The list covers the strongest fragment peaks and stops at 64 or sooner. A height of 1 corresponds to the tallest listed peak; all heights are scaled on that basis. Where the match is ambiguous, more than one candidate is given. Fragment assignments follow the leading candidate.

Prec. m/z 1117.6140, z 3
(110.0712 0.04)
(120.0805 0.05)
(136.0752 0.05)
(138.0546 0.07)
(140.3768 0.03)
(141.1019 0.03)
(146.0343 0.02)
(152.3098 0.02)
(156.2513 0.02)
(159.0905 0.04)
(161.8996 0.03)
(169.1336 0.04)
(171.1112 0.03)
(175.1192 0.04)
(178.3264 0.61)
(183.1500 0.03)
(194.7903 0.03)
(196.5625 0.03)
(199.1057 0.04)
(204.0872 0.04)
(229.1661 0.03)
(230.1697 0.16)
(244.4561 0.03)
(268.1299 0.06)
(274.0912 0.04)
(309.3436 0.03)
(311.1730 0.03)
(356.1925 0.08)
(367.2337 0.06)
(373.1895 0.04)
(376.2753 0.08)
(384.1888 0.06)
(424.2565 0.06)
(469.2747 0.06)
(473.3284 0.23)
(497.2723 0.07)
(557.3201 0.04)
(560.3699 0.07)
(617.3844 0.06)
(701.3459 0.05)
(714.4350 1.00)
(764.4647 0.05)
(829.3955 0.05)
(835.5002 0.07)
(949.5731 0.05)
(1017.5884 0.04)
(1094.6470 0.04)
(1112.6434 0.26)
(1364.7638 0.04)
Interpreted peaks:
376.28 → y1+
473.33 → y2+
560.37 → y3+
617.38 → y4+
714.44 → y5+
1112.64 → y9+
171.11 → b2+
356.19 → b4+
469.27 → b5+
764.46 → b8+
835.50 → b9+
1364.76 → b14+
1094.65 → y9-H2O+
199.11 → int PT
367.23 → int PVVA
384.19 → int PASGA
497.27 → int PASGAL
136.08 → Imm-Y
230.17 → whole tag
Interpretation: LGGQLPVVAISLSEYPASGALSQPTSIPGSPK[TMT6plex] (prob. 0.90)
PTMs: a TMT 6/10/11-plex tag on K32 | Chemical formula: C148[13C]4H249N36[15N]O47 | Theoretical neutral mass: 3349.8336 Da | Precursor error: -4.0 ppm | Explained intensity: 59% | Protein's organism: Homo sapiens

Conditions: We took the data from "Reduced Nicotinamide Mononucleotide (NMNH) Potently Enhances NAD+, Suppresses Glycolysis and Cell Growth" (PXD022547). Origin (species): Homo sapiens. Conditions of this sample: material: cultured cells. The peptides come from proteins digested with trypsin. Fragmentation was carried out by HCD, with Orbitrap Fusion Lumos as the instrument.